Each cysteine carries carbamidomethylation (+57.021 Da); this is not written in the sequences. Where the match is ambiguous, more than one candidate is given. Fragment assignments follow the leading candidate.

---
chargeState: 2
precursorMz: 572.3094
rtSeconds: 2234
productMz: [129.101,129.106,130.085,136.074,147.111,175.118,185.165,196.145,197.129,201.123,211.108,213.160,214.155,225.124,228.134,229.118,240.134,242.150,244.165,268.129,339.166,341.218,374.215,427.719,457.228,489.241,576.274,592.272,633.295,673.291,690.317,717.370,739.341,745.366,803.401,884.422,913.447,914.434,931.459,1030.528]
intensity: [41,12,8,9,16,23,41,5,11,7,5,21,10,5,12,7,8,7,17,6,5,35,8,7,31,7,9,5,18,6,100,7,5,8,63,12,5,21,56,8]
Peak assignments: 175.12 y1 +R; 374.22 y3 +AQ; 489.24 y4 +N[Deamidated]; 576.27 y5 +S; 633.30 y6 +G; 690.32 y7 +G; 803.40 y8 +L; 931.46 y9 +Q; 1030.53 y10 +V; 213.16 b2 +IV; 341.22 b3 +Q; 673.29 y7-NH3; 913.45 y9-H2O; 914.43 y9-NH3; 457.23 y9-H2O(2+); 185.17 a2; 214.16 internal QL-CO; 228.13 internal VQ; 242.15 internal QL
Possible sequences: {"IVQLGGSN[Deamidated]AQR": 0.95, "IVQLGGSNAQ[Deamidated]R": 0.05}
The site of the modification is ambiguous.
Modifications: deamidation on N8; Formula: C47H82N16O17; Intensity explained: 70%; Protein match: Tetratricopeptide repeat protein 38 (TTC38, Q5R3I4); Organism: Homo sapiens; Precursor neutral mass: 1142.604 Da

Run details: The sample was taken from Homo sapiens. The sample: clinical group: histologically normal; time: fetal; material: liver; extract: basic reversed-phase peptide fractionation; method: basic reversed-phase fractionation, LTQ Orbitrap Elite; fraction: 16. The digesting enzyme was trypsin. Fragmented by HCD.